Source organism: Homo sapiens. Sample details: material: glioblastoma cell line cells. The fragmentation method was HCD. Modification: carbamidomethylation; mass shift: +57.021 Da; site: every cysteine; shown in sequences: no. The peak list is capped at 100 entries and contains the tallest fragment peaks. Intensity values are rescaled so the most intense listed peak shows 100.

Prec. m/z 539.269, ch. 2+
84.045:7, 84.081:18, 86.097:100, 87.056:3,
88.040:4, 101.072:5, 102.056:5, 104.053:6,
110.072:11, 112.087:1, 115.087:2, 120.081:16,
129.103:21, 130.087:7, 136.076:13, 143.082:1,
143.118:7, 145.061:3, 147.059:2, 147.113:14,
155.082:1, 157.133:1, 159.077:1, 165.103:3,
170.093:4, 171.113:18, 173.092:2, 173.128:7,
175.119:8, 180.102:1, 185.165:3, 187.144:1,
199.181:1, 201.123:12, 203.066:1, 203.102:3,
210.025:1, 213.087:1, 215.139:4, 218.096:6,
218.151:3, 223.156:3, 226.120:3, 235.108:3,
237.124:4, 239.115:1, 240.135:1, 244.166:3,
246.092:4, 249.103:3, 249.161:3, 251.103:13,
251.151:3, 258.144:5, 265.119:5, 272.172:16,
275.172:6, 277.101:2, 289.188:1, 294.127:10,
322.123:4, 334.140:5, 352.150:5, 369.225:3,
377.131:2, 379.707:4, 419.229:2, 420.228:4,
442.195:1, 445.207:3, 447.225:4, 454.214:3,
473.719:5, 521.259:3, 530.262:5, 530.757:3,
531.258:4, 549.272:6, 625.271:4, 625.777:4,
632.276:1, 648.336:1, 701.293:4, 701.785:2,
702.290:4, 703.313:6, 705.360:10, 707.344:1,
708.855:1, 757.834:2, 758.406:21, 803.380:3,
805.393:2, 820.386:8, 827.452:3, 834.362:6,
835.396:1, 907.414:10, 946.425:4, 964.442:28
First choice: IGSN[Deamidated]GVEMAAK - near certain
Modified residues: deamidation on N4
Formula: C44H76N12O17S
Monoisotopic mass: 1076.5172 Da
Protein: Splicing regulator SDE2 (SDE2, Q6IQ49)
Peak annotations: E-H2O immonium 84.045 | K-NH3 immonium 84.081 | L/I immonium 86.097 | E immonium 102.056 | M immonium 104.053 | int. AA-CO 115.087 | y(1)-H2O 129.103 | y(1)-NH3 130.087 | int. AA 143.082 | a(2) 143.118 | int. GS 145.061 | y(1) 147.113 | b(2) 171.113 | y(2)-NH3 201.123 | int. SN[Deamidated] 203.066 | y(2) 218.151 | b(3)-H2O 240.135 | b(3) 258.144 | y(3) 289.188 | y(4) 420.228 | y(9)-H2O++ 445.207 | y(9)++ 454.214 | y(10)-H2O++ 473.719 | prec-H2O++ 530.262 | prec-NH3++ 530.757 | y(5)-H2O 531.258 | y(5) 549.272 | y(6) 648.336 | y(7) 705.360 | y(8) 820.386 | y(9) 907.414 | y(10)-H2O 946.425 | y(10) 964.442